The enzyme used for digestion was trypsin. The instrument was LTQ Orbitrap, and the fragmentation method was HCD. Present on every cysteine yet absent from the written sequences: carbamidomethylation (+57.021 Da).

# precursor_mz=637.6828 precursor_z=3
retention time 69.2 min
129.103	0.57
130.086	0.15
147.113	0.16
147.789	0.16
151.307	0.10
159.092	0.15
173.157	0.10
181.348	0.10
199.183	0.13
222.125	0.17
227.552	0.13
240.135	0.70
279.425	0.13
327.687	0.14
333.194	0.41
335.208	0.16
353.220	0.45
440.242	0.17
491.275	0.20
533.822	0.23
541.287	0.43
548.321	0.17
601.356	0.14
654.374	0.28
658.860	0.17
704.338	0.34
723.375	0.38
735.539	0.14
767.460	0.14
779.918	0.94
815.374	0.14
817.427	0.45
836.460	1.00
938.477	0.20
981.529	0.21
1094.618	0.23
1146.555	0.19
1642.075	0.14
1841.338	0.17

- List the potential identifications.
  (-17.03)-QKILERTEILNQEWK [99%]

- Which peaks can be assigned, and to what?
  {"836.46": "y13++", "779.92": "y12++", "240.14": "b2", "129.10": "y1-H2O", "817.43": "y6", "353.22": "b3", "333.19": "y2", "723.38": "y11++", "704.34": "y5", "1094.62": "b9", "491.28": "b8++", "658.86": "y10++", "222.13": "b2-H2O", "147.11": "y1", "335.21": "b3-H2O", "159.09": "imm W", "130.09": "y1-NH3"}

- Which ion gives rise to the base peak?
  The ion observed at m/z 836.460 is y13++. It represents the last 13 residues (ILERTEILNQEWK), charge 2+.

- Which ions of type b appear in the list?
  b2, b3, b8 and b9.